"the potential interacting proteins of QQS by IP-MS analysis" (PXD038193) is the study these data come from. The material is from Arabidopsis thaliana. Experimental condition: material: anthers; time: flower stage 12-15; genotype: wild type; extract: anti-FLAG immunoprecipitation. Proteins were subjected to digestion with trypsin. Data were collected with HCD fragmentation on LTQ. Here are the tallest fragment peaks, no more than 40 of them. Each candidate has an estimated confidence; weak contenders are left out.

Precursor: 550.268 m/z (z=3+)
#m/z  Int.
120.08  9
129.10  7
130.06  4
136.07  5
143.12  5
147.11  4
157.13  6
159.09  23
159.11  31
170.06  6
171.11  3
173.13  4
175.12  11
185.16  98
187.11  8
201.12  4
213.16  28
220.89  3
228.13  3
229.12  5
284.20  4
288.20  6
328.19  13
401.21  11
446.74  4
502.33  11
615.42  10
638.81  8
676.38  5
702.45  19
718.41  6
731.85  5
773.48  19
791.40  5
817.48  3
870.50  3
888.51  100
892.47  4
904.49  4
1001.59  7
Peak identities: 175.12 (y1+ +R) | 401.21 (y3+ +PE) | 676.38 (y5+ +FK) | 791.40 (y6+ +D) | 904.49 (y7+ +L) | 638.81 (y11++) | 731.85 (y12++ +W) | 187.11 (b2+ +SV) | 159.11 (a2+) | 120.08 (imm. F) | 159.09 (imm. W)
Putative peptide: SVWGEDALDFKPER
Posterior probability: 99%
Close rivals: none close
Modified residues: none
Formula: C74H109N19O24
Matched intensity: 23%
Neutral mass: 1647.782 Da
Order not fixed by the main ion series: S1-V2, G4-A7, F10-K11, P12-E13